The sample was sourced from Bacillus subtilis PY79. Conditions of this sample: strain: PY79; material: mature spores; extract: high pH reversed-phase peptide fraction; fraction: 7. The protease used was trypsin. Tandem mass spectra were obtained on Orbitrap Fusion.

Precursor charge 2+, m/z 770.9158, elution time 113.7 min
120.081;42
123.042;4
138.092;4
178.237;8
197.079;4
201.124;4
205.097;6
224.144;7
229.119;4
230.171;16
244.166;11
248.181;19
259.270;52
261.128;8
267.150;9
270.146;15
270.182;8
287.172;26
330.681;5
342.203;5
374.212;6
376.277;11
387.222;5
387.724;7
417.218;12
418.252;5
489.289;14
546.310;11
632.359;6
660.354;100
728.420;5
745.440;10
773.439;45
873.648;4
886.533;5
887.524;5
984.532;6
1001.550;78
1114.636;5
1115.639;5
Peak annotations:
- 418.252: b2
- 489.289: b3
- 546.310: b4
- 660.354: b5
- 773.439: b6
- 1001.550: b8
- 1114.636: b9
- 984.532: b8-NH3
- 632.359: a5
- 745.440: a6
- 201.124: internal LD-CO
- 205.097: internal FG
- 229.119: internal LD
- 342.203: internal ILD
- 120.081: immonium F
- 230.171: cleaved tag
- 1115.639: b9 isotope
Peptide matches:
#1 (tmt)-STAGNILDLFFGG - 0.99
Formula: C68[13C]4H110N15[15N]O21
Monoisotopic mass: 1539.8136 Da
Backbone bonds with an ion: 7 of 12
Protein: Uncharacterized protein YpzJ (ypzJ, C0H447)
Taxon: Bacillus subtilis
Neutral mass: 1539.817 Da
Residues the ladder does not order: S1-T2, L7-D8, F10-G13